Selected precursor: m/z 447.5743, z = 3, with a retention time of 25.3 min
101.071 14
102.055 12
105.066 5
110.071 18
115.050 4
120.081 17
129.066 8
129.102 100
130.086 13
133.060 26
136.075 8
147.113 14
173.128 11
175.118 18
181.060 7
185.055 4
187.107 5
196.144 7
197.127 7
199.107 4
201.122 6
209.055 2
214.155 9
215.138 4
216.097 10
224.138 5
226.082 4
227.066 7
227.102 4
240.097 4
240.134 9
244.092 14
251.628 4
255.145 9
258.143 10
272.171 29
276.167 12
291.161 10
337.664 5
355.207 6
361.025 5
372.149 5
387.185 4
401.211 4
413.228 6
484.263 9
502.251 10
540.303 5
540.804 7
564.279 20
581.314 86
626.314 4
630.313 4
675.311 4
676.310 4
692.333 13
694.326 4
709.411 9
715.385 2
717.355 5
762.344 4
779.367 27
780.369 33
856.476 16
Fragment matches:
175.12,y1
276.17,y2
413.23,y3
484.26,y4
581.31,y5
291.16,y5++
709.41,y6
355.21,y6++
856.48,y7
244.09,b2
372.15,b3
540.30,y9-H2O++
540.80,y9-NH3++
226.08,b2-H2O
227.07,b2-NH3
216.10,a2
101.07,immonium Q
110.07,immonium H
120.08,immonium F
Proposed peptide: DQQIFKPAHTR
Conf.: 99%
Mods: none; Calculated monoisotopic mass: 1339.6997 Da; Share of listed intensity explained: 36%; Bond coverage: 9 of 10; Source protein: Phosphoinositide phospholipase C (MEDL_26753, A0A8S3RT83); Species: Mytilus edulis; Observed mass: 1339.701 Da

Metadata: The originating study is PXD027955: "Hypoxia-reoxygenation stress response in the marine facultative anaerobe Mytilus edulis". organism=Mytilus edulis. Cleavage enzyme: trypsin. Spectra were acquired on Q Exactive.